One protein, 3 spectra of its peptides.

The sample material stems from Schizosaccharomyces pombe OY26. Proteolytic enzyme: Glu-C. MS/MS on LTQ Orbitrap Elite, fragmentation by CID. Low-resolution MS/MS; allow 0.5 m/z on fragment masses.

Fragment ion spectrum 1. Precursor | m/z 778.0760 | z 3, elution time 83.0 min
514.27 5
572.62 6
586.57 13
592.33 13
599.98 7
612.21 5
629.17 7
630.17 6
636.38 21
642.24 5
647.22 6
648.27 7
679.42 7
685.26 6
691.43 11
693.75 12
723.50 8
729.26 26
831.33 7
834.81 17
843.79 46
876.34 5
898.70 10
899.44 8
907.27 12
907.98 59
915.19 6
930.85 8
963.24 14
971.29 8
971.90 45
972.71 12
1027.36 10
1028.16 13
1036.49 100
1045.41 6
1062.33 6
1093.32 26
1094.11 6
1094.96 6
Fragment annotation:
ion	m/z
b11++	586.57
b5	592.33
y5-H2O	629.17
b12++	636.38
y5	647.22
b19+++ or y19-H2O+++	691.43
b13++	693.75
b14++ or b20+++	729.26
b8	831.33
b16++	843.79
y7	876.34
b17-H2O++	898.70
b17++	907.98
b18++	971.90
b19++	1036.49
y9	1062.33
b20++	1093.32
Sequences that fit:
* LEVIHPAAKLVVDATQQQENE 0.99

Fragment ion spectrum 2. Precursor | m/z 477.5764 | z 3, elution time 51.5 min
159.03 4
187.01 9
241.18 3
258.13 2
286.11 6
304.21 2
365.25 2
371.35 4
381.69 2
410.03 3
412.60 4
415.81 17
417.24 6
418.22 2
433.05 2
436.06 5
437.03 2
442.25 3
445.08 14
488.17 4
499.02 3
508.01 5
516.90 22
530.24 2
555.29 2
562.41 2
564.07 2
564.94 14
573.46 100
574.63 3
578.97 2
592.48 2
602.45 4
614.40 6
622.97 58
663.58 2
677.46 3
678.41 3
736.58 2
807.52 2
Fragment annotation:
ion	m/z
a2	159.03
b2	187.01
a3	258.13
y3	417.24
y3 13C	418.22
y4	488.17
y8++	516.90
b5	555.29
y9++	573.46
y5	602.45
y10++	622.97
Sequences that fit:
* DAVIRNC[Carbamidomethyl]NAIRE 0.99

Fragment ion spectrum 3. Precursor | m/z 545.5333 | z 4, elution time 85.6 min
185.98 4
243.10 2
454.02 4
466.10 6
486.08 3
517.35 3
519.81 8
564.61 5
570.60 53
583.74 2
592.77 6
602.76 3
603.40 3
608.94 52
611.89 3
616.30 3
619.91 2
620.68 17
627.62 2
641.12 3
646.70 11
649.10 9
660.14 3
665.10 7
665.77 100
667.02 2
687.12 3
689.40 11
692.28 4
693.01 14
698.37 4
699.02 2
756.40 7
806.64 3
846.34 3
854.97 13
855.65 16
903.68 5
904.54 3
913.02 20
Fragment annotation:
ion	m/z
b2	185.98
b3	243.10
y15+++	570.60
y16+++	608.94
y17+++	646.70
y11++	649.10
y18+++	665.77
y12-H2O++ or y19+++	689.40
y6	692.28
y12++	698.37
y15++	854.97
Sequences that fit:
* NAGLDPTDVISKLYAAHHKE 0.99

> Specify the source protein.
Probable T-complex protein 1 subunit theta (cct8, P78921).

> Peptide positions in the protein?
DAVIRNCNAIRE (26-37), LEVIHPAAKLVVDATQQQENE (75-95), NAGLDPTDVISKLYAAHHKE (455-474).

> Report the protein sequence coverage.
Residue count: 53 covered of 546 total (10%).